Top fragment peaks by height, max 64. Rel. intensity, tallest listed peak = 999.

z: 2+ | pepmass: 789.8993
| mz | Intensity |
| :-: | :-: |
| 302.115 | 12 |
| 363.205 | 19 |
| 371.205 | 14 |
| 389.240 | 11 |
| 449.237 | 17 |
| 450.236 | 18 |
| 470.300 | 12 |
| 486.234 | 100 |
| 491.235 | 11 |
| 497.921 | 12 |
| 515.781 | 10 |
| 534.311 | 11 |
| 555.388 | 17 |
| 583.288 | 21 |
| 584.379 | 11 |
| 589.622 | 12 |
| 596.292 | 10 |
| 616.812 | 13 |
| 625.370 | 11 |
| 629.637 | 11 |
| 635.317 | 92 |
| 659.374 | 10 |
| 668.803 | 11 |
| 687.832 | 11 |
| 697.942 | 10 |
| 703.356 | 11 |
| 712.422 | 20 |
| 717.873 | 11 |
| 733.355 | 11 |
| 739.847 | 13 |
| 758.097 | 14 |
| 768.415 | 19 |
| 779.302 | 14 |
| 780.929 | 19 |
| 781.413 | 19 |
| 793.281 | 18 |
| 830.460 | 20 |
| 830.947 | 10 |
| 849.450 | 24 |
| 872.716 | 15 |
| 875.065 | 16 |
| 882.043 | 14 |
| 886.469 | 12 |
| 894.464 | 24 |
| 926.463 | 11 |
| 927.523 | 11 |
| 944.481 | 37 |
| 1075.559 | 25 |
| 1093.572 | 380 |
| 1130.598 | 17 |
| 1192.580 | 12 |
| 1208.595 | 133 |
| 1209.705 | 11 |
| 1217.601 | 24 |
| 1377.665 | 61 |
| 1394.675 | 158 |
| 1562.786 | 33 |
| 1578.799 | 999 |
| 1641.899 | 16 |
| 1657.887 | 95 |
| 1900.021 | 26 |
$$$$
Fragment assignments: b3 = 371.205; y4 = 449.237; b4 = 486.234; b5 = 583.288; y9-NH3(2+) = 596.292; y5 = 635.317; y11(2+) = 733.355; y6 = 849.450; b7-H2O = 926.463; b7 = 944.481; y8-H2O = 1075.559; y8 = 1093.572; y9 = 1208.595; b9 = 1217.601; y10-NH3 = 1377.665; y10 = 1394.675; p = 1578.799
Ranked matches:
#1 LAWDPFK(hib)WSNTK (prob. 90%)
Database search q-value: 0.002; Organism: Mus musculus

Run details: Organism: Mus musculus. Sample conditions: material: kidney. Cleaved with trypsin. Spectrometer: timsTOF Pro. Charge deconvolution was applied to those fragments whose charge was readable.